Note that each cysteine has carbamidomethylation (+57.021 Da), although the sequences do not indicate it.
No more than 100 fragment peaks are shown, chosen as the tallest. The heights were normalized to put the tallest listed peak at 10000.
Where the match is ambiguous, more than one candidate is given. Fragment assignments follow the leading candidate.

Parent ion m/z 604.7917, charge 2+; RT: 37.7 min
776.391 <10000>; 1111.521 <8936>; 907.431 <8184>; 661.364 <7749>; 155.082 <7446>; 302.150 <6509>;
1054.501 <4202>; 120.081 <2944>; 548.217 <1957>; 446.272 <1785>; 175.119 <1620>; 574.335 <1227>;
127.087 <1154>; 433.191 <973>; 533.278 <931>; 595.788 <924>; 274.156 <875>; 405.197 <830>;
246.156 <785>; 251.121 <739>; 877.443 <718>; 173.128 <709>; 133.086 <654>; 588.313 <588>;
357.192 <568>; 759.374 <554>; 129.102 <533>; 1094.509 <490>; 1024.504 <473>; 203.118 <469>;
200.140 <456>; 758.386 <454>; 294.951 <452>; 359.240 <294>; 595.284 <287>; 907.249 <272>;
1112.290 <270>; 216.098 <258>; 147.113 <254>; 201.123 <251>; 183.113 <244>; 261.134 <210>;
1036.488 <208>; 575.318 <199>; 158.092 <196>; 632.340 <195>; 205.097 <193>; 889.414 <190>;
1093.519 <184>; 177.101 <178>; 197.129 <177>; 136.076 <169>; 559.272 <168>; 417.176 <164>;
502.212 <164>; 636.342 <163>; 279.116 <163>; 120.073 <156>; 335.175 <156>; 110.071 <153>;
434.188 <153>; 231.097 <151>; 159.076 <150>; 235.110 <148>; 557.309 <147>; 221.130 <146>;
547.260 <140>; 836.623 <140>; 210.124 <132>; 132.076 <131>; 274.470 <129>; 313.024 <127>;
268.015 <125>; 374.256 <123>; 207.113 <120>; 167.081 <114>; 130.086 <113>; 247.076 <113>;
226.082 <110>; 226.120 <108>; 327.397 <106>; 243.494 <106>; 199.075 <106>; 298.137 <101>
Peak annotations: 175.119 = y1 +R, 246.156 = y2 +A, 359.240 = y3 +L, 446.272 = y4 +S, 574.335 = y5 +Q, 661.364 = y6 +S, 776.391 = y7 +D, 907.431 = y8 +M, 1054.501 = y9 +F, 1111.521 = y10 +G, 155.082 = b2 +PG, 302.150 = b3 +F, 433.191 = b4 +M, 548.217 = b5 +D, 158.092 = y1-NH3, 557.309 = y5-NH3, 758.386 = y7-H2O, 889.414 = y8-H2O, 1036.488 = y9-H2O, 1093.519 = y10-H2O, 547.260 = y10-H2O^2, 127.087 = a2, 274.156 = a3, 405.197 = a4, 595.788 = parent-H2O^2, 173.128 = internal SL-CO, 177.101 = internal GF-CO, 183.113 = internal SL-H2O, 201.123 = internal SL, 205.097 = internal GF, 216.098 = internal SQ, 247.076 = internal MD, 251.121 = internal FM-CO, 279.116 = internal FM, 120.081 = immonium F
Sequence: PGFMDSQSLAR
Estimated confidence: 99%
Formula: C51H81N15O17S
Mass error: +2.7 ppm
Source protein: Gamma-2-syntrophin (SNTG2, Q9NY99)
Protein's organism: Homo sapiens
Neutral mass: 1207.569 Da

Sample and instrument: In terms of species, the sample is from Homo sapiens. Ion dissociation was performed by HCD.